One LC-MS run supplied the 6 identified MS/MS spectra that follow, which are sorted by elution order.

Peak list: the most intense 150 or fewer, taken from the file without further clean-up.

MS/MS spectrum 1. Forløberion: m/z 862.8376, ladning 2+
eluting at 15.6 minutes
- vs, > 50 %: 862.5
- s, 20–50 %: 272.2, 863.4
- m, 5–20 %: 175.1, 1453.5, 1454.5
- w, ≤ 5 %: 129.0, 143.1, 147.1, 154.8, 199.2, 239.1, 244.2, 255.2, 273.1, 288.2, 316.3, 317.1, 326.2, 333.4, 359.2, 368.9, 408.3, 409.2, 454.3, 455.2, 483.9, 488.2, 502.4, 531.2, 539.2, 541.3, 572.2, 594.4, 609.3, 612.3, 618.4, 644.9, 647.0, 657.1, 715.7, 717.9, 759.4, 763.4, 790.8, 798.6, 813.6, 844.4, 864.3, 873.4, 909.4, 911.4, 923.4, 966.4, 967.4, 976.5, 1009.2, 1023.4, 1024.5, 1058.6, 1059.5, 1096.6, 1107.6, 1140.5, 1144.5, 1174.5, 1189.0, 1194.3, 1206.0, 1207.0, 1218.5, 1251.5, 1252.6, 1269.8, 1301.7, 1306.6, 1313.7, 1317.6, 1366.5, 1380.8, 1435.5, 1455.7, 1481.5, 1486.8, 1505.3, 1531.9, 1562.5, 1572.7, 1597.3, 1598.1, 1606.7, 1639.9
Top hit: KDDGDSMCGGPGMSDPR (highly likely, 90%)
Ion assignments: y1 = 175.1; b2 = 244.2; y2-NH3 = 255.2; y2 = 272.2; b3 = 359.2; b5 = 531.2; y7 = 759.4; y9 = 873.4; b9 = 909.4; b10 = 966.4; b10 M+1 = 967.4; y10 = 976.5; y14 = 1366.5; b15-H2O = 1435.5; b15 = 1453.5; b15 M+1 = 1454.5; y15 = 1481.5

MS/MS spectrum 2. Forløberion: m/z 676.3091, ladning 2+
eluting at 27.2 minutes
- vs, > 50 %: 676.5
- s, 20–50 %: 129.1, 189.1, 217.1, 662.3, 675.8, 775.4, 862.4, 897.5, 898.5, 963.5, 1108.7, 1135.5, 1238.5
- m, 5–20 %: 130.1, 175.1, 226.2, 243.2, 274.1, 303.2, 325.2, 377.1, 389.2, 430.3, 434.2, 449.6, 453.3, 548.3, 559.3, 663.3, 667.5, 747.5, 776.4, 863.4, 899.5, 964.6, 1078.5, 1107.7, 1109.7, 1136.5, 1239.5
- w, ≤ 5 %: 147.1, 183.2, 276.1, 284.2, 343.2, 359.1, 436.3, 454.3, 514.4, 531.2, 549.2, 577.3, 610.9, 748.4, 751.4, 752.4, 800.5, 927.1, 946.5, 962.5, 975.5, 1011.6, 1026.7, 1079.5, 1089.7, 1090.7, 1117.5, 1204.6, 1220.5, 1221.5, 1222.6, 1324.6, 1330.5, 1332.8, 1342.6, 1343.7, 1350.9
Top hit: LCGDTSLNNMQR (highly likely, 90%)
Ion assignments: y1 = 175.1; a2 = 189.1; b2 = 217.1; b3 = 274.1; y2 = 303.2; b4 = 389.2; y3 = 434.2; y4 = 548.3; b6 = 577.3; y11-H2O^2 = 610.9; y5 = 662.3; y5 M+1 = 663.3; precursor-H2O^2 = 667.5; y6 = 775.4; y6 M+1 = 776.4; y7 = 862.4; y7 M+1 = 863.4; y8-NH3 = 946.5; y8 = 963.5; y8 M+1 = 964.6; y9 = 1078.5; y9 M+1 = 1079.5; y10-H2O = 1117.5; y10 = 1135.5; y10 M+1 = 1136.5; y11-H2O = 1220.5; y11-NH3 = 1221.5; y11 = 1238.5; y11 M+1 = 1239.5

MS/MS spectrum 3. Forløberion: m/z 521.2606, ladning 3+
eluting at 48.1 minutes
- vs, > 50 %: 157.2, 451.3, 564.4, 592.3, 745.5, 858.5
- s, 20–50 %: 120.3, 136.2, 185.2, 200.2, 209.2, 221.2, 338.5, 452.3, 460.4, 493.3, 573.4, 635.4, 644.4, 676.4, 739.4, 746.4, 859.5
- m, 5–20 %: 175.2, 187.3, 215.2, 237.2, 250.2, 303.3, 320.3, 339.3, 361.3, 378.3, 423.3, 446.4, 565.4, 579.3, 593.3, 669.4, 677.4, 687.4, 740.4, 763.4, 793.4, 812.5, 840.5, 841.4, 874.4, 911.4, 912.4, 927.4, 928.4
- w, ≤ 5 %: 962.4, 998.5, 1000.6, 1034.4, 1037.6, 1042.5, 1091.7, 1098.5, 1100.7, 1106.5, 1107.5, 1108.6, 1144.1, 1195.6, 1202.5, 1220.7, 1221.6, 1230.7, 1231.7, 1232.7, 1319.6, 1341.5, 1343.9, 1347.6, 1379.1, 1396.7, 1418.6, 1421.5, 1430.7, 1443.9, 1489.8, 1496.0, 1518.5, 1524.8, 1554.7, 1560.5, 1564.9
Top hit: HAELIASTFVDQCK (highly likely, 90%)
Ion assignments: immonium F = 120.3; b2 = 209.2; y2 = 250.2; b3-H2O = 320.3; y3 = 378.3; a4 = 423.3; b4 = 451.3; b4 M+1 = 452.3; y4 = 493.3; b5 = 564.4; b5 M+1 = 565.4; y5 = 592.3; y5 M+1 = 593.3; b6 = 635.4; y6 = 739.4; y6 M+1 = 740.4; y7 = 840.5; y7 M+1 = 841.4; y8 = 927.4; y8 M+1 = 928.4; y9 = 998.5

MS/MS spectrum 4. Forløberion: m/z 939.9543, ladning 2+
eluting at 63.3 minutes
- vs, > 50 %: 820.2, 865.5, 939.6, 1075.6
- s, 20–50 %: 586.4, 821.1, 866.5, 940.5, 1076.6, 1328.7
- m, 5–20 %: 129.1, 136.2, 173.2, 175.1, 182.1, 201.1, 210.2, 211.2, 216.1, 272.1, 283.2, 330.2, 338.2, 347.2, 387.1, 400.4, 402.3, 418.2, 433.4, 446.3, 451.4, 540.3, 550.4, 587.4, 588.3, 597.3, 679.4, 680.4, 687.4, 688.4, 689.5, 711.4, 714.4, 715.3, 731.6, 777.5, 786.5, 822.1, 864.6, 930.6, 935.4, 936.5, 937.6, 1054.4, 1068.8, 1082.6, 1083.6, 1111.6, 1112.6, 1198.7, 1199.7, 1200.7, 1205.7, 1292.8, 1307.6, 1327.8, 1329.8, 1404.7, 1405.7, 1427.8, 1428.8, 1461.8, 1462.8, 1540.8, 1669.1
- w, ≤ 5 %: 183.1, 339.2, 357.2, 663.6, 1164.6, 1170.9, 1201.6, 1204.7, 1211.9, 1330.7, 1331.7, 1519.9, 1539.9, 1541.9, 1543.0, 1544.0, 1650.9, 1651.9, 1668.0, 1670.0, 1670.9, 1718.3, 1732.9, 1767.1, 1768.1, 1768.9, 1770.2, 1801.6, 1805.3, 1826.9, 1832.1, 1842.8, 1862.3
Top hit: DSSQGPCEPLPGPLTQPR (highly likely, 90%)
Ion assignments: a2 or y1 = 175.1; b3-H2O or y2 = 272.1; y3 = 400.4; b4 = 418.2; y5-NH3 = 597.3; y6 = 711.4; y14^2 = 731.6; y8 = 865.5; y8 M+1 = 866.5; y10 = 1075.6; y10 M+1 = 1076.6; b11 = 1111.6; y11 = 1204.7; y12 = 1307.6; y13 = 1404.7; y13 M+1 = 1405.7; y14 = 1461.8; y14 M+1 = 1462.8

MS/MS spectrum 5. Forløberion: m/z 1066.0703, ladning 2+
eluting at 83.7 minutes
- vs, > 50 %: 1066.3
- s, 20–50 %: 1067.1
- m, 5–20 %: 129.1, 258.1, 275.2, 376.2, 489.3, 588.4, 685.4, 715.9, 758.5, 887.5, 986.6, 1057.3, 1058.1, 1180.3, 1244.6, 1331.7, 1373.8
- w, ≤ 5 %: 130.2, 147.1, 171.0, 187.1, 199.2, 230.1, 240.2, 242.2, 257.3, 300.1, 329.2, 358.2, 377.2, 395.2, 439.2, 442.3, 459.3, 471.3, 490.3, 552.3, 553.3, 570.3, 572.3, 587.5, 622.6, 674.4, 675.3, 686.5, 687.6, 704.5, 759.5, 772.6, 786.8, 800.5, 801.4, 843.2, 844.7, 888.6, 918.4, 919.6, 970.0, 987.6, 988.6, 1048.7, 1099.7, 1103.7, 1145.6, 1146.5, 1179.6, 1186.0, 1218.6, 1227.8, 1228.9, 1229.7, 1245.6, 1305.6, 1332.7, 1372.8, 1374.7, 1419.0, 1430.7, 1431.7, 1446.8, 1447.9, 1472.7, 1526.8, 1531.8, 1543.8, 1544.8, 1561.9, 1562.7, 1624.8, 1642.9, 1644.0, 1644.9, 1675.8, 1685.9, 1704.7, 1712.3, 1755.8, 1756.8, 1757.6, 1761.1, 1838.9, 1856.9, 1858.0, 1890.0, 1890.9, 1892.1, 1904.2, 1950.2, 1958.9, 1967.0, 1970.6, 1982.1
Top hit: KLGGTIDDCELVEGLVLTQK (highly likely, 90%)
Ion assignments: y1-H2O = 129.1; y1 = 147.1; b2 = 242.2; y2-H2O = 257.3; y2-NH3 = 258.1; y2 = 275.2; y3 = 376.2; y3 M+1 = 377.2; b5-H2O = 439.2; y4-H2O = 471.3; y4 = 489.3; y4 M+1 = 490.3; b6 = 570.3; y5 = 588.4; b7 = 685.4; b7 M+1 = 686.5; b14^2 = 715.9; y7 = 758.5; y7 M+1 = 759.5; b8 = 800.5; b8 M+1 = 801.4; y8 = 887.5; y9 = 986.6; y9 M+1 = 987.6; precursor-H2O^2 = 1057.3; y10 = 1099.7; b11 = 1145.6; b11 M+1 = 1146.5; y11 = 1228.9; y11 M+1 = 1229.7; b12 = 1244.6; b12 M+1 = 1245.6; y12 = 1331.7; y12 M+1 = 1332.7; b13 = 1373.8; b13 M+1 = 1374.7; b14 = 1430.7; b14 M+1 = 1431.7; y13 = 1446.8; y13 M+1 = 1447.9; b15-NH3 = 1526.8; b15 = 1543.8; y14 = 1561.9; b16-H2O = 1624.8; b16 = 1642.9; b16 M+1 = 1644.0; b17 = 1755.8; b18-H2O = 1838.9; b18 = 1856.9; y18 = 1890.0; y18 M+1 = 1890.9; b19-H2O = 1967.0

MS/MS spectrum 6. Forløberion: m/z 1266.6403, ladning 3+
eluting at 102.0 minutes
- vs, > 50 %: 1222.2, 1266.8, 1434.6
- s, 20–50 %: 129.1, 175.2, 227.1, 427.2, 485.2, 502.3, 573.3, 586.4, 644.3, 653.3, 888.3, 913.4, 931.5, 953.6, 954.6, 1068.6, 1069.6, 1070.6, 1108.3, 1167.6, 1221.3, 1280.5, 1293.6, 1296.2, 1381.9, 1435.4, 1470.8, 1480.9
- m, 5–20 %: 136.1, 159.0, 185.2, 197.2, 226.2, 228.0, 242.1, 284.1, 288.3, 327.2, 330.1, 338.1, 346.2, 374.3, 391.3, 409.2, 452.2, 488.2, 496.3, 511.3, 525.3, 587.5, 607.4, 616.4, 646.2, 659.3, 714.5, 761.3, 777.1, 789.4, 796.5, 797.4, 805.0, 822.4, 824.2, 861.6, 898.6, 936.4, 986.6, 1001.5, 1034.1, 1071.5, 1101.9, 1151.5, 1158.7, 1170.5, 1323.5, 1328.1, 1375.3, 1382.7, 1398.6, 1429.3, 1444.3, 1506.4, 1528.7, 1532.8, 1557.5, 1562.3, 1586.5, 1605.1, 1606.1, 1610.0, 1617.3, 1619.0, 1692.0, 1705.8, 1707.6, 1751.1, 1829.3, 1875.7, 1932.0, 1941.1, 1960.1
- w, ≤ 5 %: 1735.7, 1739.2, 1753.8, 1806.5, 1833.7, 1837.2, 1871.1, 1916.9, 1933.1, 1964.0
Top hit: SSLPEFQAAPEAEPEPGEPLLQVTLVDCPGHASLIR (highly likely, 90%)
Ion assignments: y1 or b2 = 175.2; y2 or b3 = 288.3; y4 = 488.2; b5-H2O = 496.3; b7 = 789.4; y15^2 = 805.0; y16^2 = 861.6; b9-H2O = 913.4; b9 = 931.5; y9 = 953.6; y10 = 1068.6; y10 M+1 = 1069.6; y21^2 = 1108.3; y11 = 1167.6; y23^2 = 1221.3; y12 = 1280.5; y13 = 1381.9; y13 M+1 = 1382.7; y27^2 = 1434.6; y14 = 1480.9; y32^2 = 1707.6; y18 = 1932.0; y18 M+1 = 1933.1; b19 = 1964.0

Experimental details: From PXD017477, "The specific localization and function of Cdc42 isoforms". Derived from Homo sapiens. Protein cleavage by trypsin. The fragmentation method was HCD, and the measurements were made on Orbitrap Fusion. Fragment m/z values are accurate only to about 0.5.